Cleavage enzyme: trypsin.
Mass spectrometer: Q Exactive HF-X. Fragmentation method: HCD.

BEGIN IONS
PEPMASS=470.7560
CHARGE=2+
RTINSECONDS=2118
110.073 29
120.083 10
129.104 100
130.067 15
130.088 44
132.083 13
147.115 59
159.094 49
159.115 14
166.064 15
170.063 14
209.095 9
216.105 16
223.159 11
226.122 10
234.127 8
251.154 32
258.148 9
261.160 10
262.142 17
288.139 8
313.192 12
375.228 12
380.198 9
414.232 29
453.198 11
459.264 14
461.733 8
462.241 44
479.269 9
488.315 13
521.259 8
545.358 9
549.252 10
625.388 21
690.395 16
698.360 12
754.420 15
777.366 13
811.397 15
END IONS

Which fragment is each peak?
imm. H 110.073; y1-H2O 129.104; y1-NH3 130.088; y1 147.115; imm. W 159.094; y2 262.142; a2 288.139; y5++ 313.192; y3 375.228; int(EHL) 380.198; b3 453.198; parent-NH3++ 462.241; int(HLID) 479.269; y4 488.315; y6 754.420

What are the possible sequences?
- WEHLIDK 99%